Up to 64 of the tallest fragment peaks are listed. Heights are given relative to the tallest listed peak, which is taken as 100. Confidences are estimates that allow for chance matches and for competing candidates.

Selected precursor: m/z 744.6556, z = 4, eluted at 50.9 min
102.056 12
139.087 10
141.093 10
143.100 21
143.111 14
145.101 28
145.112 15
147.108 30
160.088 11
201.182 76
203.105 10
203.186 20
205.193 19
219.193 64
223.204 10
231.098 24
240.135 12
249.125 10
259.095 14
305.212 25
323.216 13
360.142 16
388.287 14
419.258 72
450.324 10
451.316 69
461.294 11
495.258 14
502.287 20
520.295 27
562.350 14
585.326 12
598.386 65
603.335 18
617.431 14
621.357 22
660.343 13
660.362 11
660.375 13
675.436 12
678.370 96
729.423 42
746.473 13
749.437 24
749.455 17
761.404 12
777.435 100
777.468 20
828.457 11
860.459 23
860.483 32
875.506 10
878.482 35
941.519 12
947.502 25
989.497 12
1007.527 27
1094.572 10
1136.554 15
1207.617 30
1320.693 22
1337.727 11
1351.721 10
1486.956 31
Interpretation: [iTRAQ8plex]-NTTGVTEEALK[iTRAQ8plex]EFSMMFK[iTRAQ8plex]
Match confidence: 99%
Monoisotopic mass: 2974.5912 Da | Share of listed intensity explained: 59% | Bond coverage: 16 of 17 | From protein: Spectrin alpha chain, non-erythrocytic 1 (Sptan1, P16546) | Neutral mass: 2974.593 Da
Annotated peaks: 451.32 (y1), 598.39 (y2), 729.42 (y3), 860.46 (y4), 947.50 (y5), 1094.57 (y6), 828.46 (y8++), 419.26 (b1), 520.30 (b2), 621.36 (b3), 678.37 (b4), 777.44 (b5), 878.48 (b6), 1007.53 (b7), 1136.55 (b8), 1207.62 (b9), 1320.69 (b10), 941.52 (b12++), 502.29 (b2-H2O), 603.34 (b3-H2O), 660.36 (b4-H2O), 860.48 (b6-H2O), 231.10 (internal TE), 562.35 (internal K[iTRAQ8plex]E), 617.43 (internal ALK[iTRAQ8plex]), 675.44 (internal LK[iTRAQ8plex]E), 746.47 (internal EALK[iTRAQ8plex]), 102.06 (immonium E), 305.21 (cleaved tag)

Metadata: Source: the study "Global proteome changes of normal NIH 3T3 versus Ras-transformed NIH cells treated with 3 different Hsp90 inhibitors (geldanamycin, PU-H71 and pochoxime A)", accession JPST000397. The sample material stems from Mus musculus. Experimental condition: material: cultured fibroblast cells; time: 24 h treatment; medium: DMEM with 10% fetal bovine serum; mixed in run: normal NIH-3T3 and Ras-transformed NIH-3T3 cells treated with vehicle (DMSO), geldanamycin, PU-H71 or pochoxime A. Digested with trypsin. For these measurements the instrument was TripleTOF 5600.